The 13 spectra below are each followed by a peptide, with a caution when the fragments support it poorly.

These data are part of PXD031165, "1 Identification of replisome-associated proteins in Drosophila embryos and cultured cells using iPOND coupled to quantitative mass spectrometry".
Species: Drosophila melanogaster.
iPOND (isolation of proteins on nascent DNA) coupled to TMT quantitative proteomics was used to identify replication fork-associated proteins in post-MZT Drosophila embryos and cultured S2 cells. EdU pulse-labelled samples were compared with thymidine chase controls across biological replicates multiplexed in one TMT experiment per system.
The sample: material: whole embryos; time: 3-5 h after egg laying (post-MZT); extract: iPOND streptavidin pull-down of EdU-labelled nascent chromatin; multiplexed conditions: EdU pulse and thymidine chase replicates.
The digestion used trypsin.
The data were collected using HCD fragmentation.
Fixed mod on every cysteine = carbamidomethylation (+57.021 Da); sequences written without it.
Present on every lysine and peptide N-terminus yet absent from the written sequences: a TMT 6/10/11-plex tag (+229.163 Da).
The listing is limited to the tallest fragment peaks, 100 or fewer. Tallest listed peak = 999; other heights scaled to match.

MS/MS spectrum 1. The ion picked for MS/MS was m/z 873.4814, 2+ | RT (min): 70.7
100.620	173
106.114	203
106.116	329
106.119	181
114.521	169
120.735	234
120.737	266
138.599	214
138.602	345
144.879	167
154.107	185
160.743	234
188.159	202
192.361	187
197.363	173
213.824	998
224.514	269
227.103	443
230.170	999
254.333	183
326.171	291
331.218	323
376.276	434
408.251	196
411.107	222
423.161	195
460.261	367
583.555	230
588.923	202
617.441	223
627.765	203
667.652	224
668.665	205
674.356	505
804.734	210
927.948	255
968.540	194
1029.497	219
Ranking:
1) TEVDEPEVLEK (75%)
Peak labels: 230.17: intact tag; 674.36: b4; 376.28: y1; 460.26: b2; 331.22: b1; 1029.50: b7

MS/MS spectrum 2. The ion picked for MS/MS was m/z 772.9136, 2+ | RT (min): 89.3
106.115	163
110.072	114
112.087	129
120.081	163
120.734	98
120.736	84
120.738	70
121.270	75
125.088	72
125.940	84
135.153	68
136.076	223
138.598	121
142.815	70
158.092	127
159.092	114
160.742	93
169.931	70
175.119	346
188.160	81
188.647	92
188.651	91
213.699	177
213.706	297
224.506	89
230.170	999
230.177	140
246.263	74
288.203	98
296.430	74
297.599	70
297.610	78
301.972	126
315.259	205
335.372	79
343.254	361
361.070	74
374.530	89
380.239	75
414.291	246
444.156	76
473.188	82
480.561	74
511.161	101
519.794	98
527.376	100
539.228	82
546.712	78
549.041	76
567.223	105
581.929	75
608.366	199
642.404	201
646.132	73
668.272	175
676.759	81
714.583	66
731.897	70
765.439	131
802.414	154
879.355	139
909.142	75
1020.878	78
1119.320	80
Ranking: unidentified

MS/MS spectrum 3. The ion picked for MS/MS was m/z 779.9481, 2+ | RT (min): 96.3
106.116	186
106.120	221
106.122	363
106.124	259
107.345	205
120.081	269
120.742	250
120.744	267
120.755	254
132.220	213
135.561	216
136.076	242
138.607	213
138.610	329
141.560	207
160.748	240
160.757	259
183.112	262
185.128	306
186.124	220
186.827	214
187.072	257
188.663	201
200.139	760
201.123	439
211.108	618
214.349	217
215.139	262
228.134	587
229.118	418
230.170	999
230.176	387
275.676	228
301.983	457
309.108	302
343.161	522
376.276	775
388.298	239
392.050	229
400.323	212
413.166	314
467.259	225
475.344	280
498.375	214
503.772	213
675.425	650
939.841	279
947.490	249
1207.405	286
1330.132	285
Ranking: none found

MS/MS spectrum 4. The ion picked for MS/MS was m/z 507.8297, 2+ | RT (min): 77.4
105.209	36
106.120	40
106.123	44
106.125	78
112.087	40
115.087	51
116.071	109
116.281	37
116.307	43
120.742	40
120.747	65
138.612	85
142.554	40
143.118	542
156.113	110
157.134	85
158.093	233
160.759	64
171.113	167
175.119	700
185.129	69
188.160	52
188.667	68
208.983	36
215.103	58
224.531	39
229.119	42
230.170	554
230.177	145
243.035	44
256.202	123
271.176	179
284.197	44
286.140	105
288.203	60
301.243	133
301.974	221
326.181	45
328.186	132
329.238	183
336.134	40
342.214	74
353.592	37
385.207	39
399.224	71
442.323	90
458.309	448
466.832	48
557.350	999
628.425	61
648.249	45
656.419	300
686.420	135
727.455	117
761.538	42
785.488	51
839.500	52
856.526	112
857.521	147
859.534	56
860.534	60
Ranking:
1) VLDVALR (90%)
Peak labels: 557.35: b3; 175.12: y1; 230.17: intact tag; 143.12: internal VA-CO; 458.31: y4; 656.42: b4; 158.09: y1-NH3; 329.24: b1; 271.18: y2-NH3; 171.11: internal VA; 686.42: y6; 301.24: a1; 328.19: internal LDV; 727.46: b5; 286.14: internal DVA; 442.32: b2; 157.13: internal AL-CO; 342.21: y3-NH3; 399.22: internal LDVA; 185.13: internal AL; 628.43: a4; 288.20: y2; 215.10: internal DV; 284.20: internal VAL; 229.12: internal LD; 112.09: R-NH3 immonium

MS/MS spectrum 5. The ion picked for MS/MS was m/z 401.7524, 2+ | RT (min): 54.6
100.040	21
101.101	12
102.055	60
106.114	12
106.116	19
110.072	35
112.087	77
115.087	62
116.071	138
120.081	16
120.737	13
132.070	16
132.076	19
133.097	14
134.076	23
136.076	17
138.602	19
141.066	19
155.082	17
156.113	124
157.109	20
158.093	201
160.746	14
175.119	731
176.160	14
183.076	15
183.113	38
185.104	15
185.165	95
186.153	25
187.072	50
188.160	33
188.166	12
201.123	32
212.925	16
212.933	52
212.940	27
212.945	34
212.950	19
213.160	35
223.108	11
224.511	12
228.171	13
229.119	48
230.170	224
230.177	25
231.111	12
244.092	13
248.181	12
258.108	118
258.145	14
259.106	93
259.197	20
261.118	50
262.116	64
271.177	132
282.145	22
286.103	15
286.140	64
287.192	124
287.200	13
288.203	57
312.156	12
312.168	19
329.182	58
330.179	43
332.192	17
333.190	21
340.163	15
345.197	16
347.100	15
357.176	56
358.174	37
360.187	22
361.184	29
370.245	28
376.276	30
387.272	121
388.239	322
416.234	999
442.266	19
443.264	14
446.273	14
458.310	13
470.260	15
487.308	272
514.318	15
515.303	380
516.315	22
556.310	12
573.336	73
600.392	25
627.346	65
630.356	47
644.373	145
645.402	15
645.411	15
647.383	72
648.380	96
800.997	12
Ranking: unknown

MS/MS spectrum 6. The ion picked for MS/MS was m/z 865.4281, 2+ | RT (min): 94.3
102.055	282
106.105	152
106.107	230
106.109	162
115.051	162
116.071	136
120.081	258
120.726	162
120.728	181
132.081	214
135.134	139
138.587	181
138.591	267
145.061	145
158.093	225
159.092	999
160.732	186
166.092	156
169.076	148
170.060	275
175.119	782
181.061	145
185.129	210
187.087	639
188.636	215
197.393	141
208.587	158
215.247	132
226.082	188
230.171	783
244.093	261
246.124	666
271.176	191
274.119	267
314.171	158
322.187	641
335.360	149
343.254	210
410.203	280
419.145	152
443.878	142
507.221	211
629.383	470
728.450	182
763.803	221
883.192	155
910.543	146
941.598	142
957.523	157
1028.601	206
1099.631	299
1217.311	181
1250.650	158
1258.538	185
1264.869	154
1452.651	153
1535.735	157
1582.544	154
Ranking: not identified

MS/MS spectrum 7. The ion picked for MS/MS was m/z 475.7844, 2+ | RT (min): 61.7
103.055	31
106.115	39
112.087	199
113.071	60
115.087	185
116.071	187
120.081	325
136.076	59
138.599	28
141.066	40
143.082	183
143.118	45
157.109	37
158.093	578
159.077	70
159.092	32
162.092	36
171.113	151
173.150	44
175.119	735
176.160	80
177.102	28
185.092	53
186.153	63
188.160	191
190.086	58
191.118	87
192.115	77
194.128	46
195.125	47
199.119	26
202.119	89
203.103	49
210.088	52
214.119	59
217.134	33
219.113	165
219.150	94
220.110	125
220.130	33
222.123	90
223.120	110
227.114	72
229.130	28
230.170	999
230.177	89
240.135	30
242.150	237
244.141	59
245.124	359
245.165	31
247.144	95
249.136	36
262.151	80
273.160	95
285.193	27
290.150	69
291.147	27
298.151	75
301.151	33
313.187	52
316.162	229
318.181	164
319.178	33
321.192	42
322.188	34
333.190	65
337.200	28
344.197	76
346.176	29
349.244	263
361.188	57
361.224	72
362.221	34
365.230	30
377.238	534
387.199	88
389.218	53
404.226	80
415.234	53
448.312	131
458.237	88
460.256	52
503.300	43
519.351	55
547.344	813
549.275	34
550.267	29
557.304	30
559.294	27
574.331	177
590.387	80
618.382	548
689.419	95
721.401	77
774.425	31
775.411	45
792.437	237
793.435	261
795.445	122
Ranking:
1) FVAAASR (50%)
Peak labels: 230.17: intact tag; 547.34: b3; 175.12: y1; 158.09: y1-NH3; 618.38: b4; 377.24: b1; 245.12: y2-NH3; 120.08: F immonium; 349.24: a1; 242.15: internal VAA; 316.16: y3-NH3; 112.09: R-NH3 immonium; 115.09: internal AA-CO; 143.08: internal AA; 574.33: y6; 171.11: internal VA; 448.31: a2; 689.42: b5; 387.20: y4-NH3; 458.24: y5-NH3; 590.39: a4; 404.23: y4; 262.15: y2; 159.08: internal AS; 333.19: y3; 214.12: internal AAA; 244.14: y2-H2O; 519.35: a3; 313.19: internal VAAA; 143.12: internal VA-CO; 141.07: internal AS-H2O; 157.11: y1-H2O; 301.15: internal AAAS; 557.30: y6-NH3; 229.13: y5-H2O²⁺

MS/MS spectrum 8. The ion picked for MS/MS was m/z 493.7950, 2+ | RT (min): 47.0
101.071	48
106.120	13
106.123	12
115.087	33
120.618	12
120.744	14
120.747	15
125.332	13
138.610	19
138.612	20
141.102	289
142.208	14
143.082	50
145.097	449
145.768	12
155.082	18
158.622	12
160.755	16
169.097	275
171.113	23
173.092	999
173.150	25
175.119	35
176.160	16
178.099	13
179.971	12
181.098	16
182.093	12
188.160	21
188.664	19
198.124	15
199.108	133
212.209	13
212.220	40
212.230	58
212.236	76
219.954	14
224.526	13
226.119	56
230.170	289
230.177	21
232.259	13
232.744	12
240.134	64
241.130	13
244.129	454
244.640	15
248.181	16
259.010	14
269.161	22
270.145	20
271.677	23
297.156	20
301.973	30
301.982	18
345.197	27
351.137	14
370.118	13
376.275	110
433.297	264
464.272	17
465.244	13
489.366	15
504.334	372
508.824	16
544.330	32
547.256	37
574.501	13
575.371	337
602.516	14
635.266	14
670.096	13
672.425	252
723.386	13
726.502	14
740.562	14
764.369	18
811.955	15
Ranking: unassigned

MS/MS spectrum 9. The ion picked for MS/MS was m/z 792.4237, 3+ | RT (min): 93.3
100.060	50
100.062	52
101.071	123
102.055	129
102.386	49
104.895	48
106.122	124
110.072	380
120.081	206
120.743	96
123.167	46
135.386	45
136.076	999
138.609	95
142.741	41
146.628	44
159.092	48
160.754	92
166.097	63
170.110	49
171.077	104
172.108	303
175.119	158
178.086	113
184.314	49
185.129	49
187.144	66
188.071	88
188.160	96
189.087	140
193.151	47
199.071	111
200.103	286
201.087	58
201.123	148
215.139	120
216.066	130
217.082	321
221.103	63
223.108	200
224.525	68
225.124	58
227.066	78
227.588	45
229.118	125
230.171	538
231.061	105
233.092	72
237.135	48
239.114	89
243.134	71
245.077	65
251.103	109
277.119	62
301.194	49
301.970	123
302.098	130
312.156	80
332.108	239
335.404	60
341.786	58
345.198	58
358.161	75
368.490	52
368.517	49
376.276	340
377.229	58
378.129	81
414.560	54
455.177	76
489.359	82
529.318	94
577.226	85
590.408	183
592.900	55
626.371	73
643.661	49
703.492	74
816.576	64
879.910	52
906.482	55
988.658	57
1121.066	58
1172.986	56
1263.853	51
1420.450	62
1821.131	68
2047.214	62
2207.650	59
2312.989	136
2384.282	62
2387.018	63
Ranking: not identified

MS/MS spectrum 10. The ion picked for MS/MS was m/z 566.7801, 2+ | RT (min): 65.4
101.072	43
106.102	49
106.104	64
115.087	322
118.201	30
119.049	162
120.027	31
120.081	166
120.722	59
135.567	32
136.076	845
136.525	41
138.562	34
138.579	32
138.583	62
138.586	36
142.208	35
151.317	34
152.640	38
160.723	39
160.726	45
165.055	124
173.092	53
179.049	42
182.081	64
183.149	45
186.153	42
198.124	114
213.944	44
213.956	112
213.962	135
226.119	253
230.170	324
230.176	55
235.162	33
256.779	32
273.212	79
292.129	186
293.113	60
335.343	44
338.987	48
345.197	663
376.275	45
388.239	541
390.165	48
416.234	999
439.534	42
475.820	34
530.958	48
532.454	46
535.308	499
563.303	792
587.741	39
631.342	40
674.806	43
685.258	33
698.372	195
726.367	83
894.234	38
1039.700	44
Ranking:
1) DAFYPQY (60%)
Peak labels: 416.23: b2; 136.08: Y immonium; 563.30: b3; 345.20: b1; 388.24: a2; 535.31: a3; 230.17: intact tag; 226.12: internal PQ; 698.37: a4; 292.13: y2-H2O; 120.08: F immonium; 198.12: internal PQ-CO; 726.37: b4; 182.08: y1; 293.11: y2-NH3; 390.17: y3-NH3; 101.07: Q immonium

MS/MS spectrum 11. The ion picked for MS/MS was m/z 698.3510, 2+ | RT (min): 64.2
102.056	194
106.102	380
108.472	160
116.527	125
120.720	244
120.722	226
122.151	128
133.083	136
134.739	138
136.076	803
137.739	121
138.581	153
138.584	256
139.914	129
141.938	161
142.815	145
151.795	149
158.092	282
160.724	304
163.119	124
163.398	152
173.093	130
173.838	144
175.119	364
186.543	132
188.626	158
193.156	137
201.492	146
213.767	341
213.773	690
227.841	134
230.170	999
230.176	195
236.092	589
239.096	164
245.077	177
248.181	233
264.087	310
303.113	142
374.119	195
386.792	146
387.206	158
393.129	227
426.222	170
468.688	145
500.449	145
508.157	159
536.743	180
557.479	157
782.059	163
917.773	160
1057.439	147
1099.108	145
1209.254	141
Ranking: unassigned

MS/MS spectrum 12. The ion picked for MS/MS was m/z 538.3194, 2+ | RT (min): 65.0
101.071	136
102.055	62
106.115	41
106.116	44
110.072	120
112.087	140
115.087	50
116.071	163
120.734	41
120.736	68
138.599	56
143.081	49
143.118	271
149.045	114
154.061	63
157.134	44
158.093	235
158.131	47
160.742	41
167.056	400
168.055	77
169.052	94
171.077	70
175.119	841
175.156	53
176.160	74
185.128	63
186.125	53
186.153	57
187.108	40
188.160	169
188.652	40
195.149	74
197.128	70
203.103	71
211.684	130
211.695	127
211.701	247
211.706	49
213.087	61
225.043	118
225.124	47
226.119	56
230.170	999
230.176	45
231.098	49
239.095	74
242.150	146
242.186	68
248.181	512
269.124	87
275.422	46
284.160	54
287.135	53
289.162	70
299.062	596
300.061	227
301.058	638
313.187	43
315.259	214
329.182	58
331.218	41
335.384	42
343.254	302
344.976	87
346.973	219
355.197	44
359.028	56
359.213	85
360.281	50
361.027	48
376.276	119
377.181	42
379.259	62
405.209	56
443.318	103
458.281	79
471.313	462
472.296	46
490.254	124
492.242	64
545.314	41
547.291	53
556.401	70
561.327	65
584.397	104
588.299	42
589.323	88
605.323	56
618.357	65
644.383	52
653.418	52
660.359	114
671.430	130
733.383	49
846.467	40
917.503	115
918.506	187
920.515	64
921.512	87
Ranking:
1) LQLSTER (55%)
Peak labels: 230.17: intact tag; 175.12: y1; 471.31: b2; 343.25: b1; 158.09: y1-NH3; 315.26: a1; 112.09: R-NH3 immonium; 101.07: Q immonium; 671.43: b4; 584.40: b3; 443.32: a2; 556.40: a3; 492.24: y4; 102.06: E immonium; 329.18: internal QLS; 405.21: y3; 605.32: y5; 287.14: y2-NH3; 653.42: b4-H2O; 733.38: y6; 588.30: y5-NH3

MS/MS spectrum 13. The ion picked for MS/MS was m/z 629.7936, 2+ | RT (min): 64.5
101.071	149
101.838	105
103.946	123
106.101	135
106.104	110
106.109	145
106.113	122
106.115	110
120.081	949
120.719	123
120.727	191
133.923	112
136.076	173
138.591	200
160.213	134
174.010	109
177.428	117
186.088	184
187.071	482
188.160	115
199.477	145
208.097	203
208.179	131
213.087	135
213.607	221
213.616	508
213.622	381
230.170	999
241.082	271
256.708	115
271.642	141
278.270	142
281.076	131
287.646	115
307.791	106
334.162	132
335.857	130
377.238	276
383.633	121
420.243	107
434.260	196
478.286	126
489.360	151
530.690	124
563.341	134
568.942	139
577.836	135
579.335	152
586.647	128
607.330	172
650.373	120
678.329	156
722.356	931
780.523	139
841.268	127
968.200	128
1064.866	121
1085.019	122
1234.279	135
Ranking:
1) FTEDFGQEG (30%)
Peak labels: 230.17: intact tag; 120.08: F immonium; 722.36: b4; 187.07: y2-H2O; 377.24: b1; 607.33: b3; 579.34: a3; 101.07: Q immonium; 478.29: b2